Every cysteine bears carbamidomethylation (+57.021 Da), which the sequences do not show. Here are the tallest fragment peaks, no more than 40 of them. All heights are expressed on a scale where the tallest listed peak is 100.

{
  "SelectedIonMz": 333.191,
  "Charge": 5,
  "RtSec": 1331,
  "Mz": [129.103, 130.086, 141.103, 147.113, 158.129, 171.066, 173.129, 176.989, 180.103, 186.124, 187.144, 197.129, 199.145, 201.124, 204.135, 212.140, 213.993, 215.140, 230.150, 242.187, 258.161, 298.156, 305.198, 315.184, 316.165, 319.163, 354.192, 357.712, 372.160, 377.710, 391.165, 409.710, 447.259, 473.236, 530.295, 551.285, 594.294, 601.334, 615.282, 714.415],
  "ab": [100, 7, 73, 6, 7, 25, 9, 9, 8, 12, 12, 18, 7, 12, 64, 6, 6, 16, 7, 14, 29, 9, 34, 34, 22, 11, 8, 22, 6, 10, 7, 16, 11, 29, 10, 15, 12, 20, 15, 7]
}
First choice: IKTKQDIQIM(+15.99)KDGK
Posterior probability: 0.99
Chemical formula: C71H128N20O23S
Source protein: Serine protease inhibitor Kazal-type 4 (SPINK4, O60575)
Species: Homo sapiens
Order not fixed by the main ion series: I1-K2, T3-D6, I7-Q8
Annotated peaks: {"129.103": "y1-H2O", "130.086": "y1-NH3", "147.113": "y1", "186.124": "y2-H2O", "204.135": "y2", "242.187": "b2", "319.163": "y3", "354.192": "y6(2+)", "357.712": "b6(2+)", "391.165": "internal-M(+15.99)KD", "409.710": "y7-NH3(2+)", "447.259": "y4", "473.236": "internal-TKQD", "530.295": "y5-CH4SO", "594.294": "y5", "714.415": "b6"}

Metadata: The specimen is from Homo sapiens. Digestion enzyme: trypsin. MS/MS fragmentation: HCD.